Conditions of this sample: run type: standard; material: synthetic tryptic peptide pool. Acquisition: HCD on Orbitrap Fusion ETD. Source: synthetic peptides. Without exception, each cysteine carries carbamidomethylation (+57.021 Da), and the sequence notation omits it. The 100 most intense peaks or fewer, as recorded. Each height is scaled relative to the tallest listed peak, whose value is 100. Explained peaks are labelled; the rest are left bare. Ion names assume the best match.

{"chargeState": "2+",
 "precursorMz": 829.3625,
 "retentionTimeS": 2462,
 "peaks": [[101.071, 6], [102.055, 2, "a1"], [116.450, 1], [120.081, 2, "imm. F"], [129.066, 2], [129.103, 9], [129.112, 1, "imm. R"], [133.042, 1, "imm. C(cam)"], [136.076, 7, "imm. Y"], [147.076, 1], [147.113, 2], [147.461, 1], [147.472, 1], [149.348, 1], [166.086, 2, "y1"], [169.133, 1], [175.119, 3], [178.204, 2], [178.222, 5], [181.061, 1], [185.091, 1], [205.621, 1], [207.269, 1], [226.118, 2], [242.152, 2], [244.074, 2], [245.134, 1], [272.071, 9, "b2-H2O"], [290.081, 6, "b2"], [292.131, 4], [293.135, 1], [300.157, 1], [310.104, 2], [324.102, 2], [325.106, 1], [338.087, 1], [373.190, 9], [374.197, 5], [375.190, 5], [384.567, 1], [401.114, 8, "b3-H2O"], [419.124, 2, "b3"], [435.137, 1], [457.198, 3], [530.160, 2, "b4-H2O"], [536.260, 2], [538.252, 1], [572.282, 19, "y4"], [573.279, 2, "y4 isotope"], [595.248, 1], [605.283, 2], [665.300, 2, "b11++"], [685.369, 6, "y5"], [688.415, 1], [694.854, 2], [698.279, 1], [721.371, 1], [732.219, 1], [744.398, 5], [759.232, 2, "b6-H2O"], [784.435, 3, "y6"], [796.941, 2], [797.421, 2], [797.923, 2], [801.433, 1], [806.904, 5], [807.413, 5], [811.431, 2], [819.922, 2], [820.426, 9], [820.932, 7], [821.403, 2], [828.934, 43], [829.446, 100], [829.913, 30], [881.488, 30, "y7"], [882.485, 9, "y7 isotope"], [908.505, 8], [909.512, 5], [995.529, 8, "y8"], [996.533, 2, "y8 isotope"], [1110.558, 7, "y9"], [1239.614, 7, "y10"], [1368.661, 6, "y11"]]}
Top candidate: ECEEDNPVIRSYF [99%]
Modifications: only the fixed ones
Chemical formula: C71H104N18O26S
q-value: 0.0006
Measured neutral mass: 1656.710 Da
Residues the ladder does not order: E1-C2, R10-S11